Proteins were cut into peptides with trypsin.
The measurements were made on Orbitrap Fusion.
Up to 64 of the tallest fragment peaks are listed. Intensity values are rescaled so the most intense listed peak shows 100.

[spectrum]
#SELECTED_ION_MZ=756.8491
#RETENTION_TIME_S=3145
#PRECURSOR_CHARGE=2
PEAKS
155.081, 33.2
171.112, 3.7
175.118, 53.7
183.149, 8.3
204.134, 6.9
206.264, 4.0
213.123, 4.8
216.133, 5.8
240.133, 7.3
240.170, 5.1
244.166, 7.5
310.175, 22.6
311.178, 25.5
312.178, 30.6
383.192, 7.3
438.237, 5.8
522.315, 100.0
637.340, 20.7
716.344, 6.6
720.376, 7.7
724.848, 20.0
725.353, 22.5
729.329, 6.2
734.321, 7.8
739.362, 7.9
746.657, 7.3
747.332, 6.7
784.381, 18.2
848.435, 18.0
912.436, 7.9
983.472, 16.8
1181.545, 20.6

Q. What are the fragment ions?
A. y1 (175.118), y2 (312.178), y4 (522.315), y5 (637.340), y6 (784.381), y7 (912.436), y8 (983.472), b2 (155.081), b4 (383.192), b7 (729.329), y6-CH4SO (720.376), y7-CH4SO (848.435), a3 (240.170), precursor-CH4SO++ (724.848), precursor-CH4SO++ iso1 (725.353)

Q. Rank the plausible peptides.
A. {"GPIDM[Oxidation]AQM[Oxidation]DPIHR": "high, 99%"}

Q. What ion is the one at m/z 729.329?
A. The peak at m/z 729.329 is assigned to b7, which represents the first 7 residues (GPIDMAQ), charge 1+.

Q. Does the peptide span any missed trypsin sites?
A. No, none.